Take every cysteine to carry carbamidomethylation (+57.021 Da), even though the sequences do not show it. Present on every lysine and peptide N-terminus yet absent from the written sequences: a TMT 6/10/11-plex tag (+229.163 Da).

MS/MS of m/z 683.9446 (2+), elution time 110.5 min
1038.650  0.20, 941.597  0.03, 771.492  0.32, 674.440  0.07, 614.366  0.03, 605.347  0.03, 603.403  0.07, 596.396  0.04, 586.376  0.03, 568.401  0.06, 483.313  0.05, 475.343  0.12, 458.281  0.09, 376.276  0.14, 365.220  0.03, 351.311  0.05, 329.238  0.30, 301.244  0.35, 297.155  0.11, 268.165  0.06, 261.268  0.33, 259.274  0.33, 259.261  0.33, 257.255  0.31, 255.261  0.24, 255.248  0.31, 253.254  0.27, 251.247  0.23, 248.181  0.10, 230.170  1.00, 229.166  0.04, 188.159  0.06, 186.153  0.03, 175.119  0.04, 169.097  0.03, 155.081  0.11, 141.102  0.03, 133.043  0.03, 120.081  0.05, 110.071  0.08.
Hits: {"VPGLPAQVK": "99%"}
Modifications: only the fixed ones
Calculated monoisotopic mass: 1365.8750 Da
Explained intensity: 49%
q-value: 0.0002
Stretches of unproven order: none
Identified fragments: cleaved tag at 230.170, internal PGL at 268.165, internal PAQ at 297.155, a1 at 301.244, b1 at 329.238, internal PGLP at 365.220, y1 at 376.276, y2 at 475.343, b3 at 483.313, a4 at 568.401, y3-NH3 at 586.376, b4 at 596.396, y3 at 603.403, y4 at 674.440, y5 at 771.492, y7 at 941.597, y8 at 1038.650

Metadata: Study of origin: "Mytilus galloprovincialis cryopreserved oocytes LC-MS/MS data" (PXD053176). Species of origin: Mytilus galloprovincialis. The sample: material: oocytes; multiplexed conditions: seawater control, DMSO 1.5 M, ethylene glycol 1.5 M, each cryoprotectant with flash freezing or monitored slow freezing; fraction: 7. The digestion used trypsin. Instrument = LTQ Orbitrap Elite.